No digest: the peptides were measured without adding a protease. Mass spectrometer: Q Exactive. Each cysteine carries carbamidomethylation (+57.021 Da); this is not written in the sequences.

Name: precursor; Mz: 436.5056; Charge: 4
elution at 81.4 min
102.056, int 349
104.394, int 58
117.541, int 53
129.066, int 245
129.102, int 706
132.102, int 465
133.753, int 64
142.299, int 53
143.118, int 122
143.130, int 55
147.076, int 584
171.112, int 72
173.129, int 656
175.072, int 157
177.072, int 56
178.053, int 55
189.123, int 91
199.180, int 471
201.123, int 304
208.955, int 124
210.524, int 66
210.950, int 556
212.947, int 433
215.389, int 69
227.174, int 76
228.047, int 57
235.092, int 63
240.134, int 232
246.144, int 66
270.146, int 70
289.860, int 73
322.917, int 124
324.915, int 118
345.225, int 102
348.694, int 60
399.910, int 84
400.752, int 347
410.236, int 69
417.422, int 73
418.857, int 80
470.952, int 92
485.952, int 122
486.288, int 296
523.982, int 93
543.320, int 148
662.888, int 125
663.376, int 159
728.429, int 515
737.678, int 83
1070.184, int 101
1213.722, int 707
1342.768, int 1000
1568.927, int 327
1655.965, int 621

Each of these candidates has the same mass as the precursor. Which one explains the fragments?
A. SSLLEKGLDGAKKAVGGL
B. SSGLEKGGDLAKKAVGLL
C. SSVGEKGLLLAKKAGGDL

Answer: A, SSLLEKGLDGAKKAVGGL.

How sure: 0.99
Peak identities:
102.056  Imm-E
129.066  internal-GA
132.102  y1
147.076  a2
171.112  y2-H2O
173.129  internal-SL-CO
175.072  b2
189.123  y2
199.180  internal-LL-CO
201.123  internal-SL
227.174  internal-LL
246.144  y3
270.146  b3-H2O
400.752  y9++
485.952  y15+++
543.320  y12++
662.888  y14-H2O++
663.376  y14-NH3++
728.429  y15++
1213.722  y13
1342.768  y14
1568.927  y16
1655.965  y17